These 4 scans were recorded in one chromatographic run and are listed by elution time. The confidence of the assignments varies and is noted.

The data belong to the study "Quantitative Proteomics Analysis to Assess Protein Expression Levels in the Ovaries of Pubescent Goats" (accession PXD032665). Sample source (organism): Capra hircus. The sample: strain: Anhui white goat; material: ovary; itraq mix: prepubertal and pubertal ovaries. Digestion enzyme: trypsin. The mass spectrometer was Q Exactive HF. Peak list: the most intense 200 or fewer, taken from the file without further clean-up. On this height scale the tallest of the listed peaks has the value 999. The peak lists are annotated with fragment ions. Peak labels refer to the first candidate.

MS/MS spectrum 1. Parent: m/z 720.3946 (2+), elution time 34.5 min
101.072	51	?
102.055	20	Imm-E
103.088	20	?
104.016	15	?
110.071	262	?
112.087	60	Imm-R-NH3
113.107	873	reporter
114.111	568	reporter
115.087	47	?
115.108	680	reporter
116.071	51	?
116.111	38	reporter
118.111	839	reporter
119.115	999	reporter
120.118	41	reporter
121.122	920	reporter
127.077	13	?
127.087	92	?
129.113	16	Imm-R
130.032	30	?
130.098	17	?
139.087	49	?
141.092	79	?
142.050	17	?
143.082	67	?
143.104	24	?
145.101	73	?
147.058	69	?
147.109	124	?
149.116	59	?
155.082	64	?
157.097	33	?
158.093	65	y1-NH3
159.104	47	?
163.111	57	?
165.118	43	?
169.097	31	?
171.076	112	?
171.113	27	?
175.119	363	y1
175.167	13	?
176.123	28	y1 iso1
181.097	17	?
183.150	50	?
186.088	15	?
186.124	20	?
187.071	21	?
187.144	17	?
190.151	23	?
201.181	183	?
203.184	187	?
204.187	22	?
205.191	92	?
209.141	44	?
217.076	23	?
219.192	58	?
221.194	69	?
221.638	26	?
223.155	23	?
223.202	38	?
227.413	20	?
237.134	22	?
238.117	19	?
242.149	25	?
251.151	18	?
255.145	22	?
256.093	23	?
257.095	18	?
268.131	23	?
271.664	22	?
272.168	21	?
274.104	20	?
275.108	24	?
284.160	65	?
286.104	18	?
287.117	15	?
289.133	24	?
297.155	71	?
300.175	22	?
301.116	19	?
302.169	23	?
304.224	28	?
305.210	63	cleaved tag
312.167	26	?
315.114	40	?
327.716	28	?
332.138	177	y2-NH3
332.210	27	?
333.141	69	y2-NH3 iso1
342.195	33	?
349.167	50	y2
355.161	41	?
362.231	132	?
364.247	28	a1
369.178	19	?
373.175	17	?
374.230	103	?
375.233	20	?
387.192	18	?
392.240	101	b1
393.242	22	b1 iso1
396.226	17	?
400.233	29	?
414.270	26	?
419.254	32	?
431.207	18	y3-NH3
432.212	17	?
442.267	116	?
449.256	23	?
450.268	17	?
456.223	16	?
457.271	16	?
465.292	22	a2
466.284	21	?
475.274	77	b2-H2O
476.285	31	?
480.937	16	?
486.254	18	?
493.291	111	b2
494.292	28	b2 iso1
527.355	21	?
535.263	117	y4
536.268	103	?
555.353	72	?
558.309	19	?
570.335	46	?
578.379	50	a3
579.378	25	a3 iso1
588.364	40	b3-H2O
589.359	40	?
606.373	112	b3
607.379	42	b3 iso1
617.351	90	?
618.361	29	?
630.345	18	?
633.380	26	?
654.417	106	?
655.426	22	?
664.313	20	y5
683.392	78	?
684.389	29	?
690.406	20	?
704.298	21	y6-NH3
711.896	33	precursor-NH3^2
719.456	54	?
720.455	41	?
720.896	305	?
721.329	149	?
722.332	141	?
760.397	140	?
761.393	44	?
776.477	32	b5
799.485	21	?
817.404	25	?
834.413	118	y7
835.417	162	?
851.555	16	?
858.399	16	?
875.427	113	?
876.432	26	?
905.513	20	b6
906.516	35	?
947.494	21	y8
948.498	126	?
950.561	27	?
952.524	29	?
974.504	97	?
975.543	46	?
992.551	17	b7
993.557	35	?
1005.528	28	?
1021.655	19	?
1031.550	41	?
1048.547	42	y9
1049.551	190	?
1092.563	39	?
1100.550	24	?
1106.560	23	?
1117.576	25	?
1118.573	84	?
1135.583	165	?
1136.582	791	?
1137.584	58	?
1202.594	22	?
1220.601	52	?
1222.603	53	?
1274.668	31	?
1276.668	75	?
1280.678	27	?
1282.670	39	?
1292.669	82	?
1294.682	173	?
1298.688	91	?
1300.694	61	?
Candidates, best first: {"(itraq8)-STIIGESVC(pam)R": "90%"}
Theoretical neutral mass: 1438.7757 Da
Neutral mass: 1438.775 Da

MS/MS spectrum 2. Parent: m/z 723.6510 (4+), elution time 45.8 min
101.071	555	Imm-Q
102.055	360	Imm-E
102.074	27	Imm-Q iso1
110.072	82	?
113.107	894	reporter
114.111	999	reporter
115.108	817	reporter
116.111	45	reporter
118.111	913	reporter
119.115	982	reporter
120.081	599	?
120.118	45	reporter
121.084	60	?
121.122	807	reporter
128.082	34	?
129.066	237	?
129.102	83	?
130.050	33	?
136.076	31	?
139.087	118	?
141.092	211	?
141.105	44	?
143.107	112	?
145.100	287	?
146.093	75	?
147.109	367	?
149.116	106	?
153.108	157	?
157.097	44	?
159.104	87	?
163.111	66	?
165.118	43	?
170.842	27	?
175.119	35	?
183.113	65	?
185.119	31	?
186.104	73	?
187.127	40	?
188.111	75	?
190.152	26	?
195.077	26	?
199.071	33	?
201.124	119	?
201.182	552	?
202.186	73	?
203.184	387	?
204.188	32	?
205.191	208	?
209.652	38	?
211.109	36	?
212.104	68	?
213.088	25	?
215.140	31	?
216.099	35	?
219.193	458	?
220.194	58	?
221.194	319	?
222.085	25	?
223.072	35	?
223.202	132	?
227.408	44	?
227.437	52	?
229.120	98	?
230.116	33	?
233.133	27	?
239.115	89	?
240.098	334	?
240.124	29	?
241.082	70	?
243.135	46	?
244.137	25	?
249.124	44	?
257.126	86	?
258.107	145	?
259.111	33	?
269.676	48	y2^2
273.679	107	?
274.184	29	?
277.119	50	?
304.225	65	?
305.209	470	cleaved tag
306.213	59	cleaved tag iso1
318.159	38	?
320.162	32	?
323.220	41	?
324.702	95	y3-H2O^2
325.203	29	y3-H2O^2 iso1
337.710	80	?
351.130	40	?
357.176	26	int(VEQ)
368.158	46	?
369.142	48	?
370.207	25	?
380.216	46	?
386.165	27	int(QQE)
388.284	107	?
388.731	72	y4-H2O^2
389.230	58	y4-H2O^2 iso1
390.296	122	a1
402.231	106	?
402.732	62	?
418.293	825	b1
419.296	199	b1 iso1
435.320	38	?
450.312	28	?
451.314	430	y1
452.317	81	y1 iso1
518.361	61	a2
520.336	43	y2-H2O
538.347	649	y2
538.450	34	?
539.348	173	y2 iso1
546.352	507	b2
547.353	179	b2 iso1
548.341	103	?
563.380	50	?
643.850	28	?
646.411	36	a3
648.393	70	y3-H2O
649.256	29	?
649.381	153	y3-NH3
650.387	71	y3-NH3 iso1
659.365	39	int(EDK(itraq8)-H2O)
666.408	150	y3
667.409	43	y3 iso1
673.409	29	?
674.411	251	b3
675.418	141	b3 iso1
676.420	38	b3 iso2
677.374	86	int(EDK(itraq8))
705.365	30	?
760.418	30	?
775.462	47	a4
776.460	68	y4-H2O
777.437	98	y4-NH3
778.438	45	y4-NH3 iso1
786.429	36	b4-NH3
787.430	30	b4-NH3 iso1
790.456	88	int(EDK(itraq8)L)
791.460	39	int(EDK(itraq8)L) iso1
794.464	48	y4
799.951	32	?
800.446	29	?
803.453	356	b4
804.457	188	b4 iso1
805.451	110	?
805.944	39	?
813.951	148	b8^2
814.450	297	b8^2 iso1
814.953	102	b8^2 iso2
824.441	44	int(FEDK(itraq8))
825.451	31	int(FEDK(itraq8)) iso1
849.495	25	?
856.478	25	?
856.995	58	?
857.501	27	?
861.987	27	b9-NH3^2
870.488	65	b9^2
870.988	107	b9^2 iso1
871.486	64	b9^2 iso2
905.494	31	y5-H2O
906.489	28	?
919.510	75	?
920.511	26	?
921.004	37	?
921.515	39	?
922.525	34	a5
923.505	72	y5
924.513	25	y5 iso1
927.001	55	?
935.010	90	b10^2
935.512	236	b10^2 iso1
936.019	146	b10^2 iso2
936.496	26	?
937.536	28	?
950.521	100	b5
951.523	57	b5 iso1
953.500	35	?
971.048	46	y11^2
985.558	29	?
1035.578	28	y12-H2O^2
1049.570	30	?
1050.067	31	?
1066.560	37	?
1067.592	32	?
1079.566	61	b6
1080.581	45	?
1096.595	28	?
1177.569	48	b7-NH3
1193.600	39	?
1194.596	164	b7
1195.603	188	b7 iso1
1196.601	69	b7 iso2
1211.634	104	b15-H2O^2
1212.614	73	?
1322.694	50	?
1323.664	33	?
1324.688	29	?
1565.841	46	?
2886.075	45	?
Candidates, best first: {"(itraq8)-LQQEFEDK(itraq8)LEVEQQSK(itraq8) isolated at M+1": "99%"}
Theoretical neutral mass: 2889.5852 Da
Neutral mass: 2890.575 Da (M+1 peak)

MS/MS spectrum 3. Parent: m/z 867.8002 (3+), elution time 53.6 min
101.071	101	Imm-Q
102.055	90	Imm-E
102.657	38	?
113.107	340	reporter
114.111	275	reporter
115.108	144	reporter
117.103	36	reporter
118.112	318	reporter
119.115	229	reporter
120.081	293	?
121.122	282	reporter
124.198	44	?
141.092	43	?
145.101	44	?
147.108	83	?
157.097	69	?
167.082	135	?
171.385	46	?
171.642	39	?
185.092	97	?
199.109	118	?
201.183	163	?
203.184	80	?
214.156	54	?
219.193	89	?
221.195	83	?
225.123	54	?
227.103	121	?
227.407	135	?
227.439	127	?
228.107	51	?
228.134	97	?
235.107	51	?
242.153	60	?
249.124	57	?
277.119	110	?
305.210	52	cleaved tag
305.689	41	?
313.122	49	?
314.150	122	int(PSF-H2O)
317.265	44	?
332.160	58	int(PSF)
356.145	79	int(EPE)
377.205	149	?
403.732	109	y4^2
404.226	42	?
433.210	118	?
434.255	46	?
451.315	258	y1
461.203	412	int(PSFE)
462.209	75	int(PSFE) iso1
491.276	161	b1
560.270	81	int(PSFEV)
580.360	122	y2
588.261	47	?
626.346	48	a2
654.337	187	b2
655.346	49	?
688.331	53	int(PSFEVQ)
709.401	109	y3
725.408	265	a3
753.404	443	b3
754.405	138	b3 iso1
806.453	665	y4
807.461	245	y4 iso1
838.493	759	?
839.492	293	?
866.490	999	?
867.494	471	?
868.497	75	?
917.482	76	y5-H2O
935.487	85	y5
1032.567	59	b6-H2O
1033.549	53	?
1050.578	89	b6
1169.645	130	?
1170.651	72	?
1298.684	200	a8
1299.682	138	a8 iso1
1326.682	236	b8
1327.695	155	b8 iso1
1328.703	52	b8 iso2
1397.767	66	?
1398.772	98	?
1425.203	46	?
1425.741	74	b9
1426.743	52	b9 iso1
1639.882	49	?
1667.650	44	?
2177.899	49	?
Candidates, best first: {"(itraq8)-E(cam)YVLPSFEVQLEPEEK(itraq8)": "75%"}
Neutral mass: 2600.379 Da

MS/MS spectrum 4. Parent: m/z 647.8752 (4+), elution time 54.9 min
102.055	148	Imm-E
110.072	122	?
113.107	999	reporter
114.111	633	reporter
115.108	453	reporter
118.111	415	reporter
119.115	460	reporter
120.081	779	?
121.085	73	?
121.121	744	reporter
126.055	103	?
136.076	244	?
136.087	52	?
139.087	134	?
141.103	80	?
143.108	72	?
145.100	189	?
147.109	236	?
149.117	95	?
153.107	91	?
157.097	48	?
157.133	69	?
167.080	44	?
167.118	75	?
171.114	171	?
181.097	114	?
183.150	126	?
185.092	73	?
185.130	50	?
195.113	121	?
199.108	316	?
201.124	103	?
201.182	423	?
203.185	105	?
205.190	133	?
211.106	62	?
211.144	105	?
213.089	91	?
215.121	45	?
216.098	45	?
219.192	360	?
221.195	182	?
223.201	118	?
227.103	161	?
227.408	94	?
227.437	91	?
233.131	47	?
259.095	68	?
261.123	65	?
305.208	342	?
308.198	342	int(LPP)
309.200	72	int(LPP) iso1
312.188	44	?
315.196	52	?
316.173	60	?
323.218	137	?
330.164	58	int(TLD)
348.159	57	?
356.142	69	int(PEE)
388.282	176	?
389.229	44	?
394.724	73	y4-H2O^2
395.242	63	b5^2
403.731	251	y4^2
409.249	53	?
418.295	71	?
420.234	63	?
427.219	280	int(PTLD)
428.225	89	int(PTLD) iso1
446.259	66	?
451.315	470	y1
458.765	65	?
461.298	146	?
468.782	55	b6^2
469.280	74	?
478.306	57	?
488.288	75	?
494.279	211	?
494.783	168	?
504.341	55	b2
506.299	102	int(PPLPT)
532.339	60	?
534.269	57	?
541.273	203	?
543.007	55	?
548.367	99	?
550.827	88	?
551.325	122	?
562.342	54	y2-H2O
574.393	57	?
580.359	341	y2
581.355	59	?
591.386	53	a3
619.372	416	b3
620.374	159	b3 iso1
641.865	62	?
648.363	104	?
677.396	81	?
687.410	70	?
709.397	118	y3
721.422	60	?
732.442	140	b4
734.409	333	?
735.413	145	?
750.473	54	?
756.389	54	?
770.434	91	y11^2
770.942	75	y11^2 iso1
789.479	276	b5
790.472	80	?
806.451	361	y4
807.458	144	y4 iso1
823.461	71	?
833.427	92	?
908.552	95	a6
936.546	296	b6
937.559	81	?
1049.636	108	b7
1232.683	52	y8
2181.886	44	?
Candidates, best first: {"K(itraq8)ADIGFLPPLPTLDPEEK(itraq8)": "98%"}
Theoretical neutral mass: 2587.4723 Da
Neutral mass: 2587.472 Da